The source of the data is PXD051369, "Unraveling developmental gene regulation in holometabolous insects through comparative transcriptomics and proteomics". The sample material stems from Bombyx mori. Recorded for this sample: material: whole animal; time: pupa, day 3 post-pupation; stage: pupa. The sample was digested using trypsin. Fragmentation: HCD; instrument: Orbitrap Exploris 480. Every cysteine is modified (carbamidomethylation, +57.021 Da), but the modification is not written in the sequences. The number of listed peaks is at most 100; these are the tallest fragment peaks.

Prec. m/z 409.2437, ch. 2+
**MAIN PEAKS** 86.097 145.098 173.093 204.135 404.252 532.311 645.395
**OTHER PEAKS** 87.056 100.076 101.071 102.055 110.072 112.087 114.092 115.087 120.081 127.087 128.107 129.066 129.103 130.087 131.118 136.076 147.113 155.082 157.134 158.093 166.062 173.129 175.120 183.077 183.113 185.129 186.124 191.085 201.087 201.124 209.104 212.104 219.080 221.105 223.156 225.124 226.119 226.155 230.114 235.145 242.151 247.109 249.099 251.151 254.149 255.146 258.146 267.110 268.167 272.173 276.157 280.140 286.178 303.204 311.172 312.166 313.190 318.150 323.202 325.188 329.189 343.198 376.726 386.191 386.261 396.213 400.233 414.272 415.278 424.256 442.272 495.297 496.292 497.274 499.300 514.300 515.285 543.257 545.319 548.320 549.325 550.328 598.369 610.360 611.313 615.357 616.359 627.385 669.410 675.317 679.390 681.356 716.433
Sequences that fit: {"TAIQTVGK": 0.99}
Modified residues: none | Formula: C35H64N10O12 | Theoretical neutral mass: 816.4705 Da | Share of listed intensity explained: 70% | Backbone bonds with an ion: 7 of 7 | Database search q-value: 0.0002 | Neutral mass: 816.473 Da
Marked peaks: y1+ +K = 147.113, y2+ +G = 204.135, y3+ +V = 303.204, y4+ +T = 404.252, y5+ +Q = 532.311, y6+ +I = 645.395, y6++ = 323.202, y7+ +A = 716.433, b2+ +TA = 173.093, b3+ +I = 286.178, b5+ +QT = 515.285, y1-H2O+ = 129.103, y1-NH3+ = 130.087, y2-H2O+ = 186.124, y5-H2O+ = 514.300, y5-NH3++ = 258.146, y6-H2O+ = 627.385, b2-H2O+ = 155.082, b3-H2O+ = 268.167, b5-H2O+ = 497.274, a2+ = 145.098, int AI-CO = 157.134, int TV-CO = 173.129, int TV-H2O = 183.113, int AI = 185.129, int TV = 201.124, int QT-H2O = 212.104, int QT = 230.114, int IQ = 242.151, int AIQ = 313.190, int IQT-H2O = 325.188, int IQT = 343.198, immonium L/I = 86.097, immonium Q = 101.071